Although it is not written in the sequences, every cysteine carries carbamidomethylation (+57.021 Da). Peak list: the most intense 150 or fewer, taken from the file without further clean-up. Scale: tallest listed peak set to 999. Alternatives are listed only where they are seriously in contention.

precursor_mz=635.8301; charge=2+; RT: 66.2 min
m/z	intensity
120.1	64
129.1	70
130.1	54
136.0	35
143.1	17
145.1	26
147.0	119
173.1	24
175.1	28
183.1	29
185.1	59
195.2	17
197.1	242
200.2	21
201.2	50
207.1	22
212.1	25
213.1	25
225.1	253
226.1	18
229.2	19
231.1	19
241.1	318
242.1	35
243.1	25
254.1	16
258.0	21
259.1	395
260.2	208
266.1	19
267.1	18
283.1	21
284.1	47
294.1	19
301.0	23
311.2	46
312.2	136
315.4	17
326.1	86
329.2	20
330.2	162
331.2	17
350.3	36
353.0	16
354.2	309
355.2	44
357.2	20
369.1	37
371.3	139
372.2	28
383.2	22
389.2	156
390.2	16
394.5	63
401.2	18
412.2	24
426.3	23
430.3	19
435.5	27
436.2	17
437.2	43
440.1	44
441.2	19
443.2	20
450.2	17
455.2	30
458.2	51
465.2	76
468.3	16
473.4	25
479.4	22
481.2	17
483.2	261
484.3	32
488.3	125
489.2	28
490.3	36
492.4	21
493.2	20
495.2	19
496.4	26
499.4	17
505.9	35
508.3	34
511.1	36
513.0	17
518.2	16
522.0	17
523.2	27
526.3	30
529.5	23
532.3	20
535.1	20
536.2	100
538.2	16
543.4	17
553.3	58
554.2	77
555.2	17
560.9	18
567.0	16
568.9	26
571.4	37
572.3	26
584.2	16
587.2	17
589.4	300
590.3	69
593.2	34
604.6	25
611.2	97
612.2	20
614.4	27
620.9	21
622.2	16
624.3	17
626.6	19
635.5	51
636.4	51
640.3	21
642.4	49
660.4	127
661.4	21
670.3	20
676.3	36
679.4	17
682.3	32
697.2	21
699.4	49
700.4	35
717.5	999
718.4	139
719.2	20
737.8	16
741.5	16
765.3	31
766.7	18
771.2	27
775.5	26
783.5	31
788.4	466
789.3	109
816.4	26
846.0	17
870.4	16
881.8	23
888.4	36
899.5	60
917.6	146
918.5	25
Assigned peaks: 147.0 = y1; 260.2 = y2; 389.2 = y3; 488.3 = y4; 589.4 = y5; 660.4 = y6; 717.5 = y7; 788.4 = y8; 917.6 = y9; 225.1 = b2; 354.2 = b3; 483.2 = b4; 554.2 = b5; 611.2 = b6; 682.3 = b7; 129.1 = y1-H2O; 371.3 = y3-H2O; 642.4 = y6-H2O; 699.4 = y7-H2O; 899.5 = y9-H2O; 207.1 = b2-H2O; 465.2 = b4-H2O; 536.2 = b5-H2O; 197.1 = a2; 326.1 = a3; 455.2 = a4; 526.3 = a5; 355.2 = b3 isotope; 390.2 = y3 isotope; 484.3 = b4 isotope; 489.2 = y4 isotope; 555.2 = b5 isotope; 590.3 = y5 isotope; 612.2 = b6 isotope; 661.4 = y6 isotope; 718.4 = y7 isotope; 789.3 = y8 isotope; 918.5 = y9 isotope
Putative peptide: (-17.03)-QLEEAGATVELK
Estimated probability: 99%
Also possible: none
Precursor error: +0.3 ppm
Matched intensity: 57%
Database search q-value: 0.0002
Neutral mass: 1269.646 Da

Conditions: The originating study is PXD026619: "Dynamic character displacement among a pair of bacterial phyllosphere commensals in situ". The study covers Rhizobium sp. Leaf68 and Sphingomonas sp. Leaf257. Protease: trypsin. The peptide ions were fragmented by HCD; the mass spectrometer was Orbitrap Fusion. Expect fragment mass errors of up to 0.5 m/z.